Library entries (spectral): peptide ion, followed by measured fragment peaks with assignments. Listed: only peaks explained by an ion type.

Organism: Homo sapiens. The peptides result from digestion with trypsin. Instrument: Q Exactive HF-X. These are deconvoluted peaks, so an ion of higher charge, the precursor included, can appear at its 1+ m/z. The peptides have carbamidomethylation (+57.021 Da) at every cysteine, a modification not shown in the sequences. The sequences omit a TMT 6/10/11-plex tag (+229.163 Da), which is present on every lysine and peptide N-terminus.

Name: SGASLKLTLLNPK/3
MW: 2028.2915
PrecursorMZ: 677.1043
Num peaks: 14
230.171 999 cleaved tag
317.206 145 b1
376.277 241 y1
473.330 588 y2
645.377 85 b5
700.458 76 y4
1002.637 230 b6
1115.720 147 b7
1216.770 315 b8
1301.859 97 a9
1329.855 202 b9
1442.939 118 b10
1556.982 218 b11
2029.305 726 precursor
Certainty: almost certain, 99%

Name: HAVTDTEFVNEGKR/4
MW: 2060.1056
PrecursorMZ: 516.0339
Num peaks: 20
110.072 886 immonium H
120.081 191 immonium F
175.119 227 y1
184.119 124 b1^2+
217.083 100 internal TD
219.637 158 b2^2+
230.171 999 cleaved tag
367.230 729 b1
410.272 111 a2
438.267 896 b2
509.341 380 a3
537.336 244 b3
589.400 155 y3
753.412 105 b5
931.554 187 y6
1078.623 525 y7
1207.666 223 y8
1308.715 366 y9
1423.743 192 y10
1524.791 184 y11
Certainty: almost certain, 99%

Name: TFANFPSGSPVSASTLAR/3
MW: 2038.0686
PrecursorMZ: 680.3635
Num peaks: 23
120.081 974 immonium F
157.098 116 internal PS-28
169.134 268 internal PV-28
175.119 322 y1
185.093 134 internal PS
197.129 98 internal PV
230.171 693 cleaved tag
329.147 108 internal PSGS
331.219 173 b1
478.287 166 b2
547.322 87 y5
549.325 381 b3
618.357 88 y6
635.373 165 a4
663.368 999 b4
705.392 413 y7
782.442 260 a5
804.460 127 y8
810.437 350 b5
901.513 452 y9
1045.567 88 y11
1132.599 140 y12
1229.651 114 y13
Certainty: almost certain, 99%

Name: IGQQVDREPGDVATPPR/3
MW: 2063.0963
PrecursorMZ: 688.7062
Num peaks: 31
112.087 57 immonium R-17
175.119 168 y1
230.171 365 cleaved tag
255.146 112 y2-17
270.110 70 internal PGD
315.260 80 a1
343.255 100 b1
352.199 280 y3-17
369.225 172 y3
528.336 93 b3
541.311 55 y5
640.380 279 y6
656.395 124 b4
755.464 44 b5
870.491 102 b6
909.482 221 y9
998.598 44 a7
1026.592 104 b7
1038.524 45 y10
1127.640 100 a8
1138.610 41 b8-17
1155.635 70 b8
1194.626 172 y11
1424.738 534 b11
1523.807 103 b12
1594.843 113 b13
1667.896 53 a14
1677.882 79 b14-18
1695.892 64 b14
1721.862 95 y16
2064.110 999 precursor
Certainty: almost certain, 99%